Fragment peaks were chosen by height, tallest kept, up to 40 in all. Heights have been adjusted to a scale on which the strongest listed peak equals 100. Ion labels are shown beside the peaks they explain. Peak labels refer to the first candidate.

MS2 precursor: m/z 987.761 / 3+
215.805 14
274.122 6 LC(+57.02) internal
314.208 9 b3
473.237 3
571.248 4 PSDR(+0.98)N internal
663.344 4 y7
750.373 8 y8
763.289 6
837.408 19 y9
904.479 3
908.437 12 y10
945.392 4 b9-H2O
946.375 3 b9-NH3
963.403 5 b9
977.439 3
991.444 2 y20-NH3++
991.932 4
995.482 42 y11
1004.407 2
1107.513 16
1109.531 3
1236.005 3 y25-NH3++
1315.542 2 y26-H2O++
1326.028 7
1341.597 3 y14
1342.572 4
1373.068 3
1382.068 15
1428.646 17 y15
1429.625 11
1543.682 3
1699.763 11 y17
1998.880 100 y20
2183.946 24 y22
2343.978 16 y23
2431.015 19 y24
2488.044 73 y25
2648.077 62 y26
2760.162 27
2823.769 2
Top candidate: TVLC(+57.02)GSC(+57.02)GQPSDR(+0.98)NSSC(+57.02)VSASSGVSSASR
Match confidence: medium, 70%
Other possibilities: TVLC(+57.02)GSC(+57.02)GQPSDRN(+0.98)SSC(+57.02)VSASSGVSSASR (very low, 20%)
From protein: Lamin A (lmna, B3DKC5)

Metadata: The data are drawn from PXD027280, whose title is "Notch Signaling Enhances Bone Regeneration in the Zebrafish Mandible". Origin (species): Danio rerio. Digestion: trypsin. Instrument for these spectra: Q Exactive HF. Note that fragments of known charge are reported as if singly charged.